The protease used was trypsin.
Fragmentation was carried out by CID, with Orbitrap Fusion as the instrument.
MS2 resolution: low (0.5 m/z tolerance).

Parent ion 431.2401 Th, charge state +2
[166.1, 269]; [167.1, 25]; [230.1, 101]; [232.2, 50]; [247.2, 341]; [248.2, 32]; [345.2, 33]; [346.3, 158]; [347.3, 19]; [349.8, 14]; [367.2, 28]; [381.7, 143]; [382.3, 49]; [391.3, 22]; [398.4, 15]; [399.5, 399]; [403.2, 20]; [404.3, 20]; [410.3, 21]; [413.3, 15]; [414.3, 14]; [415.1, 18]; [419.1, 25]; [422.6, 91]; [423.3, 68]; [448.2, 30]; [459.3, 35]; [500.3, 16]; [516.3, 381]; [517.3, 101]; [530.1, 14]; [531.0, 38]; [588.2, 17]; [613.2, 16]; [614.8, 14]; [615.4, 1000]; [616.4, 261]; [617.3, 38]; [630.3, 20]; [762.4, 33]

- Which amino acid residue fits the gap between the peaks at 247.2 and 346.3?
  They sit 99.1 apart, and that matches valine (V) (residue mass 99.1).

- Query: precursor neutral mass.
  860.466 Da, which is the difference m/z − 1.00728 multiplied by 2.

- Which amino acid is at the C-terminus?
  Arginine [R].

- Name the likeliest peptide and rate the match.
  VM[Oxidation]VGNLGR
Certainty: 99%

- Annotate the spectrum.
  y4^2 or b2-NH3 230.1
y2 232.2
b2 247.2
y3 345.2
b3 346.3
y7^2 381.7
b4 403.2
prec-H2O^2 422.6
y4 459.3
y5 516.3
y6 615.4
y6+i 616.4
y7 762.4